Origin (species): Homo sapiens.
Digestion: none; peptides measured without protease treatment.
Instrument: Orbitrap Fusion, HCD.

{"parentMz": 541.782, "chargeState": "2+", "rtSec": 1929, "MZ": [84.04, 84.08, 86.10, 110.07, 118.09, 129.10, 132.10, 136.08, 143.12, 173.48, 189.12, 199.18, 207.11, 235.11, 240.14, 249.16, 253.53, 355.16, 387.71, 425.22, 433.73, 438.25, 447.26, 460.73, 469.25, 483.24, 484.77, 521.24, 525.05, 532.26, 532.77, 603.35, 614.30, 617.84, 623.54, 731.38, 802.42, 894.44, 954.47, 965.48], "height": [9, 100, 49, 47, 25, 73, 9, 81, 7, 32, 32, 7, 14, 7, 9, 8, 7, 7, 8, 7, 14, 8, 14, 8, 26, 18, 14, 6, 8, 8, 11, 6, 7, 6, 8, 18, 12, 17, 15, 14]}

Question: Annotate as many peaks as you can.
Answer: y1 at 118.09, y2 at 189.12, y8 at 954.47, b6 at 731.38, b7 at 894.44, b8 at 965.48, b8++ at 483.24, b5-H2O at 614.30, imm. E-H2O at 84.04, imm. K-NH3 at 84.08, imm. Y at 136.08

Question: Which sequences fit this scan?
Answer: KMEKDVYAV (99%)

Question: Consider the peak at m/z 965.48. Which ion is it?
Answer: The ion observed at m/z 965.48 is b8. It represents the first 8 residues (KMEKDVYA), charge 1+.

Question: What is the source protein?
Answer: Probable ATP-dependent RNA helicase DDX27 (DDX27, Q96GQ7), residues 574 to 582.

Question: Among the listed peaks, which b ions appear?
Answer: b6, b7 and b8.

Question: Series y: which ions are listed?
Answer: y1, y2 and y8.